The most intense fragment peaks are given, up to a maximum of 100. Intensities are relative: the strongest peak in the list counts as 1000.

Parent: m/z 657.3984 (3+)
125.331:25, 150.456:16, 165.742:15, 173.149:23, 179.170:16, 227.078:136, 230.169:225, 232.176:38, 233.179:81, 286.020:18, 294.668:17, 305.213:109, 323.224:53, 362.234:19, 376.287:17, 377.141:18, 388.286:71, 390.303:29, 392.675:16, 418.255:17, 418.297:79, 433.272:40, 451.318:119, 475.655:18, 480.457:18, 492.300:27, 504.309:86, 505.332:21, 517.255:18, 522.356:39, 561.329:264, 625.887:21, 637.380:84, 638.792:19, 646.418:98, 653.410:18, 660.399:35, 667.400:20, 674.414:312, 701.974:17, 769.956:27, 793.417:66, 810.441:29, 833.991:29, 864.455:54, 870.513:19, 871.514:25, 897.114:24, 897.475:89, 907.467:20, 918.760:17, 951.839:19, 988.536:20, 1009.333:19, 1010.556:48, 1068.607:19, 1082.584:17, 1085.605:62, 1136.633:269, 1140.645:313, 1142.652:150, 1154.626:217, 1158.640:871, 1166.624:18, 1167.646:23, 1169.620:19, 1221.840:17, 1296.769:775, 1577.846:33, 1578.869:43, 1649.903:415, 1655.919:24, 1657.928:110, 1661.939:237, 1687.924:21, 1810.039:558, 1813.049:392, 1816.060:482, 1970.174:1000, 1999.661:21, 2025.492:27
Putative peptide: [TMTpro]-GAAGIP[Oxidation]GGK[TMTpro]GEK[TMTpro], 0.65 / anything else, 0.35
Precursor neutral mass: 1969.173 Da
What each peak is: precursor 1970.174, y7 1296.769, b5 674.414, b4 561.329, y1 451.318, whole tag 305.213, a5 646.418, b3 504.309, y3 637.380, b2 433.272, b9 2+ 667.400, b1 362.234

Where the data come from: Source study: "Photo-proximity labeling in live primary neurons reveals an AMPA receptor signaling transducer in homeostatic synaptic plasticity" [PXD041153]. Origin (species): Rattus norvegicus. The sample: material: primary neurons. Proteins were proteolysed with trypsin. Measured on Orbitrap Exploris 480. Where isotope peaks gave a fragment's charge, it was converted to its singly charged m/z.